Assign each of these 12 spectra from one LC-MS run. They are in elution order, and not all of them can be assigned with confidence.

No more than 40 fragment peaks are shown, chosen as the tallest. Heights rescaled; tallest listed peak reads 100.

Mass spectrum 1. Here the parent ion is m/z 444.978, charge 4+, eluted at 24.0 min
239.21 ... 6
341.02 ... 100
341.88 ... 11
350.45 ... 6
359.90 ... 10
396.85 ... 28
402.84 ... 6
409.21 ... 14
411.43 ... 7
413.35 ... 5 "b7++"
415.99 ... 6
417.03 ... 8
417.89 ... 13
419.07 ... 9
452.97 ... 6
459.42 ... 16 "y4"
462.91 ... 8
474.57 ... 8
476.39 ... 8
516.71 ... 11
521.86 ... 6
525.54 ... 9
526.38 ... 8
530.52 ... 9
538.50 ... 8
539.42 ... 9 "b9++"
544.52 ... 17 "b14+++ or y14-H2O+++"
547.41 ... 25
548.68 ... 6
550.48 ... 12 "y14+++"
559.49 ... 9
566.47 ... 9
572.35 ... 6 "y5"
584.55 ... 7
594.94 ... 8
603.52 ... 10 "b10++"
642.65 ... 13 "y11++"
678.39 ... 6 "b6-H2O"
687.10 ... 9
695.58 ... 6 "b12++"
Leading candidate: KEVHDSES[Formyl]HQLALQK
Match probability: 40%
Not ruled out: KEVHDS[Formyl]ESHQLALQK, 30%; K[Formyl]EVHDSESHQLALQK, 10%; [Formyl]-KEVHDSESHQLALQK, 5%

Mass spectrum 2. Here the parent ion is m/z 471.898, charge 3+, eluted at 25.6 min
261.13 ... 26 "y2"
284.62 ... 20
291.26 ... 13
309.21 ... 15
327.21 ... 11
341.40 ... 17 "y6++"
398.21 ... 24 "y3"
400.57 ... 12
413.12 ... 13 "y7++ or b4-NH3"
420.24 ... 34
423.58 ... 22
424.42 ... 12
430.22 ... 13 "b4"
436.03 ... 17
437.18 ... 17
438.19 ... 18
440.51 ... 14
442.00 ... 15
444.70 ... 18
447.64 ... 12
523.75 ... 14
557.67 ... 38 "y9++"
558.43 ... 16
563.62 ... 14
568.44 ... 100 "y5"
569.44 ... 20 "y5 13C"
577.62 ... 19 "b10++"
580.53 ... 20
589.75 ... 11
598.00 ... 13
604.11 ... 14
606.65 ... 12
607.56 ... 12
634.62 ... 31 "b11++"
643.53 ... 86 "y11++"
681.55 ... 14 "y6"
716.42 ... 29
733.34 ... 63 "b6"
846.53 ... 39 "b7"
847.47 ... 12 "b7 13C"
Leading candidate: KGDEC[Carbamidomethyl]E[Methyl]LLGHNK
Match probability: 55%
Not ruled out: KGDE[Methyl]C[Carbamidomethyl]ELLGHNK, 20%; KGD[Methyl]EC[Carbamidomethyl]ELLGHNK, 10%

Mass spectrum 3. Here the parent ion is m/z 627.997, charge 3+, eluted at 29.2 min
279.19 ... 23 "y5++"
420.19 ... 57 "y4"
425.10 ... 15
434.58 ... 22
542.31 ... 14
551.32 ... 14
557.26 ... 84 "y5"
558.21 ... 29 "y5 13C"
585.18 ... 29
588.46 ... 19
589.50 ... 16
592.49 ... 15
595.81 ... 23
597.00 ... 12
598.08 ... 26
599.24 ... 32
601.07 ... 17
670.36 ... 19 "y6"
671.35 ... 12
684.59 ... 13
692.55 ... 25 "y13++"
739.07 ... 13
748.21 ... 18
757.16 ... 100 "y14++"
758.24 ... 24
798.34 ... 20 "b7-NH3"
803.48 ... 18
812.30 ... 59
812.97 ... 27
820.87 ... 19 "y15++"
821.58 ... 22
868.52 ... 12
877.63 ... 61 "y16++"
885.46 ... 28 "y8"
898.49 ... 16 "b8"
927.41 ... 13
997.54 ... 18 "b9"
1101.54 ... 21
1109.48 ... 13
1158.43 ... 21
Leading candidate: KLQESTQT[Dehydrated]VQSLHGSTR
Match probability: 40%
Not ruled out: KLQES[Dehydrated]TQTVQSLHGSTR, 20%; KLQEST[Dehydrated]QTVQSLHGSTR, 15%; KLQE[Dehydrated]STQTVQSLHGSTR, 10%

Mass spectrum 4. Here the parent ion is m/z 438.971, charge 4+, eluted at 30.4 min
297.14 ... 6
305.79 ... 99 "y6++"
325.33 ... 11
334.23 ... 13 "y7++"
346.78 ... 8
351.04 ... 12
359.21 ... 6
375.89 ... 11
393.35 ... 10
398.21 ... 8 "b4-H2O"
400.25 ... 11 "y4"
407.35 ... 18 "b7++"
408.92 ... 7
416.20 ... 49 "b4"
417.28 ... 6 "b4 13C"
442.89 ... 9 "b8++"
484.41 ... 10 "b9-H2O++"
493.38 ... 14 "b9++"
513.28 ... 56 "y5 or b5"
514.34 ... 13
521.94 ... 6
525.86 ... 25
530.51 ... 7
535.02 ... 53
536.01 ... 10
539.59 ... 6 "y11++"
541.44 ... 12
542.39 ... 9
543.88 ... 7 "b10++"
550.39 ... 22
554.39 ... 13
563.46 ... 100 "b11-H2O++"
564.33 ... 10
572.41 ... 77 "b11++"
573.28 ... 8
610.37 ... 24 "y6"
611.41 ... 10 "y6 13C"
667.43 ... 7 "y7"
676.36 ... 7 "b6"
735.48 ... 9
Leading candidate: GRSDPYHATTGPLS[Dehydrated]PSK
Match probability: 45%
Not ruled out: GRSDPYHATTGPLSPS[Dehydrated]K, 40%

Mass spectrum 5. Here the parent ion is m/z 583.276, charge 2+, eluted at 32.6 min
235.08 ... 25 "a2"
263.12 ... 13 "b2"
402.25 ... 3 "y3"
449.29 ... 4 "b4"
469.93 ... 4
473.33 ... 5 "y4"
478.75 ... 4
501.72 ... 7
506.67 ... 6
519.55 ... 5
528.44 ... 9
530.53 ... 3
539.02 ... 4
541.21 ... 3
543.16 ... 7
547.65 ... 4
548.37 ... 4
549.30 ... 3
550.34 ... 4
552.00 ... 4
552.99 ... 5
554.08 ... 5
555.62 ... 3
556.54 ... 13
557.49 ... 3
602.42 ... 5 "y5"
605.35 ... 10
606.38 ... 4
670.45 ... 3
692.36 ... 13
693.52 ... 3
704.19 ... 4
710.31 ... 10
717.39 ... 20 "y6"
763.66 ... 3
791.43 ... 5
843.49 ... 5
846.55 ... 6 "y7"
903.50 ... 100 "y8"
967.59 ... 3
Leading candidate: YVGES[Formyl]EANIR
Match probability: 90%

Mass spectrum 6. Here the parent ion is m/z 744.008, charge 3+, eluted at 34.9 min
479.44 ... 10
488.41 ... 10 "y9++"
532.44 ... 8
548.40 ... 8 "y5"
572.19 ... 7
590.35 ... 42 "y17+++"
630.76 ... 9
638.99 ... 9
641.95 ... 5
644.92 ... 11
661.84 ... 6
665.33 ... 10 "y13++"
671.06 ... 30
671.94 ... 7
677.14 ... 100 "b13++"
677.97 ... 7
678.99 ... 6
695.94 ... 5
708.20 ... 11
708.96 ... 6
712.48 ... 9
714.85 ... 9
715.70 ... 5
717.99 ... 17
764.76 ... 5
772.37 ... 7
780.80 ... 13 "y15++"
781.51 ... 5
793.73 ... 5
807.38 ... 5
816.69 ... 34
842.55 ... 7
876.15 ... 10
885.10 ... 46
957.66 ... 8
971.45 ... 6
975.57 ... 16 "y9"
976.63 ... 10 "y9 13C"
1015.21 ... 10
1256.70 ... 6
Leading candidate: SDPYHAT[Formyl]TGPLSPSKDC[Carbamidomethyl]GSPK
Match probability: 15%
Not ruled out: SDPYHATT[Formyl]GPLSPSKDC[Carbamidomethyl]GSPK, 10%; SDPYHATTGPLS[Formyl]PSKDC[Carbamidomethyl]GSPK, 5%

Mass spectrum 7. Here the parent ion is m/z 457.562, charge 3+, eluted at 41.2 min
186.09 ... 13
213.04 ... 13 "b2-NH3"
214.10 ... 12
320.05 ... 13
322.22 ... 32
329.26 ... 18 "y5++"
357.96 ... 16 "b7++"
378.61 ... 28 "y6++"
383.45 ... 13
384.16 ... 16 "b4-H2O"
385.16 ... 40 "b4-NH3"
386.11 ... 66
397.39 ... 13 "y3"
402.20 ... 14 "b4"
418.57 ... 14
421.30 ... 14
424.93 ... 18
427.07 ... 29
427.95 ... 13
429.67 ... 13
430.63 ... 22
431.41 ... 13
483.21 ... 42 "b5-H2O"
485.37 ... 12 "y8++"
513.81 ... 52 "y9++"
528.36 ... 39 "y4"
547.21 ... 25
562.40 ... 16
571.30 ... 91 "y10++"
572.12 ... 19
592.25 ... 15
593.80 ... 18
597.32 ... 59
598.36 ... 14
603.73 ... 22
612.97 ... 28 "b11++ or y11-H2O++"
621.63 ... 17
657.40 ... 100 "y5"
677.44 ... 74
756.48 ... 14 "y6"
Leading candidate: QTDGVNVEMHLK
Match probability: 99%

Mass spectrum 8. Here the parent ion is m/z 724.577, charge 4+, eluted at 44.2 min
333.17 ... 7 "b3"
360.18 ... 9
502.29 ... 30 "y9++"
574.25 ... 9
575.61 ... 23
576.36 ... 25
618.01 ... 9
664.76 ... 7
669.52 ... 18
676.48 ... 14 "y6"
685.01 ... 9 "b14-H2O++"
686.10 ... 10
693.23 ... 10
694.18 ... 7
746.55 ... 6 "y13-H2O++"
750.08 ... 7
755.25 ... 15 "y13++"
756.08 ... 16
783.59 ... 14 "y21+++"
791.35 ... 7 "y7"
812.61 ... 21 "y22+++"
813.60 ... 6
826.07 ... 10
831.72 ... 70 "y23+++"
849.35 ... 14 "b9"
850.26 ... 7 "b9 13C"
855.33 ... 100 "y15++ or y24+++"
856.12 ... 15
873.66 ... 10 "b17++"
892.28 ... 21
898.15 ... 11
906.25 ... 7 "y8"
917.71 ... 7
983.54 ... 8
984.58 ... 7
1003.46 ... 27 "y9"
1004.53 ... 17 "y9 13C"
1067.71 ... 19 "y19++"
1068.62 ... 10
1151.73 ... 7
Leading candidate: M[Oxidation]GQAGSTISNSHAQPFDFPDDSQN[Deamidated]AKK
Match probability: 60%
Not ruled out: M[Oxidation]GQAGSTISNSHAQPFDFPDDSQ[Deamidated]NAKK, 30%

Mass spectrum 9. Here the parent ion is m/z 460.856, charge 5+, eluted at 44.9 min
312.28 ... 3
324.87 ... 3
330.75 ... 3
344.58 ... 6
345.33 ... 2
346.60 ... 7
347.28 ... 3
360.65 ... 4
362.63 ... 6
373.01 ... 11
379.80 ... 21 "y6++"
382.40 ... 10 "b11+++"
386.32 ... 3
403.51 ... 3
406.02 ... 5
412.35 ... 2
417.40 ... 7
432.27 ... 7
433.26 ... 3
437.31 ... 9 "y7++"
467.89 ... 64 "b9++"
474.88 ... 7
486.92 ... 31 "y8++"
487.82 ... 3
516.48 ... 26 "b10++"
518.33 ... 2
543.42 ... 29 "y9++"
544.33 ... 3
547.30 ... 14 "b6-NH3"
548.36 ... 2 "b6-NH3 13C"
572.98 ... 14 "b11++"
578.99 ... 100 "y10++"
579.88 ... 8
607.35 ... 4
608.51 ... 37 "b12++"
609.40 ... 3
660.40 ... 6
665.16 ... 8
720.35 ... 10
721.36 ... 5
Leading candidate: KVAAGHELQPLAIVDQRPS[Formyl]SR
Match probability: 45%
Not ruled out: KVAAGHELQPLAIVDQRPSS[Formyl]R, 45%

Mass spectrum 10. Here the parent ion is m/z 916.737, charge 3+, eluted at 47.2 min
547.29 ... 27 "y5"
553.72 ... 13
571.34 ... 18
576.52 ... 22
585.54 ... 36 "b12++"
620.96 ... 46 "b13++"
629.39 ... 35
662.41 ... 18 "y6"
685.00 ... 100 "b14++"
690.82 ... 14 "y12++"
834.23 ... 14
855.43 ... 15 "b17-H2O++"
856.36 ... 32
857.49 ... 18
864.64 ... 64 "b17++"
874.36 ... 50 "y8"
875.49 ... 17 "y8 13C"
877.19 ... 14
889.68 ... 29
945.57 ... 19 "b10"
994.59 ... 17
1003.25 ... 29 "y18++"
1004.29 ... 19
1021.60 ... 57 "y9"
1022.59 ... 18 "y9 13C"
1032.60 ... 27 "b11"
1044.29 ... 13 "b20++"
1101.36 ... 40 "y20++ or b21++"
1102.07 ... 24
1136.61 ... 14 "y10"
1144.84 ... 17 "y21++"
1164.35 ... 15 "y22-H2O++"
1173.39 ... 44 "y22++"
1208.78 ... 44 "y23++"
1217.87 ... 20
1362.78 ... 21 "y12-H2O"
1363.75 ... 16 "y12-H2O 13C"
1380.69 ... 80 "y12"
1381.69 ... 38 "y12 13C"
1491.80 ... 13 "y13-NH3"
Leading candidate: M[Oxidation]GQAGST[Dehydrated]ISNSHAQPFDFPDDSQNAK
Match probability: 35%
Not ruled out: M[Oxidation]GQAGS[Dehydrated]TISNSHAQPFDFPDDSQNAK, 30%; M[Oxidation]GQAGSTIS[Dehydrated]NSHAQPFDFPDDSQNAK, 10%; M[Oxidation]GQAGSTISNS[Dehydrated]HAQPFDFPDDSQNAK, 10%

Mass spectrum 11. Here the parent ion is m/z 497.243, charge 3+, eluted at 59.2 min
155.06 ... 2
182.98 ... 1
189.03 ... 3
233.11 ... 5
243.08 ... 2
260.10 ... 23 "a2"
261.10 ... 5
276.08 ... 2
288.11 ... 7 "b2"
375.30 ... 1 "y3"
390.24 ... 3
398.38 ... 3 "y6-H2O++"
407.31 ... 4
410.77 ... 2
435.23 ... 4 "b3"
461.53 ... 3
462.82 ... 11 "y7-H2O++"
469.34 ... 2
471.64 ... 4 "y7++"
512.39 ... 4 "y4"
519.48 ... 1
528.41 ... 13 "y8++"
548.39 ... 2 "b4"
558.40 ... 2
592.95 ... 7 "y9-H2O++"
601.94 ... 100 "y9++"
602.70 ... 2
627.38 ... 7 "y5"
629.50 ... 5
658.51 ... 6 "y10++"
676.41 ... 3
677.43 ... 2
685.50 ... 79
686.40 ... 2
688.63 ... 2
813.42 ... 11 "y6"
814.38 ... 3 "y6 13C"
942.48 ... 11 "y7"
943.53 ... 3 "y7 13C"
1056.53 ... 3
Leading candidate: C[Propionamide]IFLEWDHVEK
Match probability: 90%

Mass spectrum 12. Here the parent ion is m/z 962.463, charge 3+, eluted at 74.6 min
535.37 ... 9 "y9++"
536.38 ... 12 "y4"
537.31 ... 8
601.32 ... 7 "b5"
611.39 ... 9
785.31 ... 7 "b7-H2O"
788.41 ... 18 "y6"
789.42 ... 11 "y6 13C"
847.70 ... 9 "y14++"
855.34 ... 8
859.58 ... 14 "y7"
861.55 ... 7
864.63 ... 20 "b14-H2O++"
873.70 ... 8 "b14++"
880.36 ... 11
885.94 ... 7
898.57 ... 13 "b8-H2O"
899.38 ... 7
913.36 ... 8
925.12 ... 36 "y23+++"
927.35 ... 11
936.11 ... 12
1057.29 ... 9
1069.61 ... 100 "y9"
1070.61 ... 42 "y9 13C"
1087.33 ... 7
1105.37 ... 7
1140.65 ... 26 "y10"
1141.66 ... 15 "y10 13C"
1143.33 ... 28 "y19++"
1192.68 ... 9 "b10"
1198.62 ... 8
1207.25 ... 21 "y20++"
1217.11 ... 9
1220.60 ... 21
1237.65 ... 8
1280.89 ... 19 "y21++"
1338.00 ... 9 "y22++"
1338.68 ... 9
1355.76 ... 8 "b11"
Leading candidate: LPDFQDSIFEYFNT[Formyl]APLAHDLTFR
Match probability: 25%
Not ruled out: LPDFQDS[Formyl]IFEYFNTAPLAHDLTFR, 10%

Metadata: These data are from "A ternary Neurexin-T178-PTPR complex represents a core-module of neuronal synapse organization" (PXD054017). The study's record names Mus musculus and Rattus norvegicus. The sample: material: brain membrane fraction; treatment: affinity purification with anti-XKR6; method: Orbitrap Elite, CID top10. The digesting enzyme was trypsin. Fragment tolerance: 0.5 m/z.